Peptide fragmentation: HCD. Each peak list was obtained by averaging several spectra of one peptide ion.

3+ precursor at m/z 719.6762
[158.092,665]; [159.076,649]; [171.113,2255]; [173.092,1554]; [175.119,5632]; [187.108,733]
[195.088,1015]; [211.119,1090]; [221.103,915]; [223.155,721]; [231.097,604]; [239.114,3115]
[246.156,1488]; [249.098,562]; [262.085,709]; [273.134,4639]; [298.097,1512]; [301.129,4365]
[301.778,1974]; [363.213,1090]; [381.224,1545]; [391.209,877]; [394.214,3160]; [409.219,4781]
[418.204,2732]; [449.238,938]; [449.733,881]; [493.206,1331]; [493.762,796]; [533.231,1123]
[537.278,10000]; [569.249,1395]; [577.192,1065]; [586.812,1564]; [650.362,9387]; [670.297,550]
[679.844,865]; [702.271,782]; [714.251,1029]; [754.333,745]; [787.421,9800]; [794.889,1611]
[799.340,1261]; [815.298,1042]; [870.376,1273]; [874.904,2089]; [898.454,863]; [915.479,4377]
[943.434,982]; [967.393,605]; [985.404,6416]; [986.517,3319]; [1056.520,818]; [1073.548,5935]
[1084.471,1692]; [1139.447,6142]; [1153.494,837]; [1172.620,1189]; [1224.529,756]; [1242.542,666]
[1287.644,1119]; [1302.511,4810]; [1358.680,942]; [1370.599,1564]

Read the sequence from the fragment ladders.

The 3+ precursor ion, m/z 719.6762, has neutral mass 2156.007 Da.

y series | from C-terminus | start H2O + H+ (19.018):
y1 175.119: +156.101 = R
y2 246.156: +71.037 = A
y4 537.278: +291.122 = possibly Q + Y (order not shown)
y5 650.362: +113.084 = L/I
y6 787.421: +137.059 = H
y7 915.479: +128.058 = Q
y8 986.517: +71.038 = A
y9 1073.548: +87.031 = S
y10 1172.620: +99.072 = V
y11 1287.644: +115.024 = D
y12 1358.680: +71.036 = A
Beyond the last y ion, up to the whole peptide (MH+): 798.33 = a gap, not read here

b fragments, read from the N-terminus, starting with one proton (1.007):
b2 171.113: +170.106 = possibly A + V, or G + L/I (order not shown)
b4 409.219: +238.106 = possibly H + T (order not shown)
b 569.249: +160.030 = possibly C + G (order not shown)
b 670.297: +101.048 = T
b 799.340: +129.043 = E
b 870.376: +71.036 = A
b 985.404: +115.028 = D
b 1084.471: +99.067 = V
b 1242.542: +158.071 = possibly A + S, or G + T (order not shown)
b 1370.599: +128.057 = Q

Combined: <170.106><238.106><160.030>TEADVSAQHL<291.122>AR. These steps give only the mass of each gap. Read L as L or I.

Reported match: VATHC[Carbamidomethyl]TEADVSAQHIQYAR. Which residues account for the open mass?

The gap of 170.106 is VA, calculated 170.106.
The gap of 238.106 is TH, calculated 238.107.
The gap of 160.030 is C[Carbamidomethyl], calculated 160.031.
The gap of 291.122 is QY, calculated 291.122.
Peptide mass: 2156.007 Da (calculated).

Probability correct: 0.99
Peaks accounted for:
ion	m/z
y1	175.119
y2	246.156
y4	537.278
y5	650.362
y6	787.421
y6^2+	394.214
y7	915.479
y8	986.517
y8^2+	493.762
y9	1073.548
y10	1172.620
y10^2+	586.812
y11	1287.644
y12	1358.680
y12^2+	679.844
y14^2+	794.889
y16^2+	943.434
b2	171.113
b4	409.219
b5	569.249
b6	670.297
b7	799.340
b8	870.376
b9	985.404
b9^2+	493.206
b10	1084.471
b12	1242.542
b13	1370.599
b14^2+	754.333
b16^2+	874.904
y1-NH3	158.092
y7-NH3	898.454
y7-NH3^2+	449.733
y9-NH3	1056.520
b4-H2O	391.209
b9-H2O	967.393
b11-H2O	1153.494
b12-H2O	1224.529
a4	381.224
internal SA	159.076
internal AT	173.092
internal VS	187.108
internal TH-CO	211.119
internal TH-H2O	221.103
internal TE	231.097
internal TH	239.114
internal C[Carbamidomethyl]T	262.085
internal HC[Carbamidomethyl]	298.097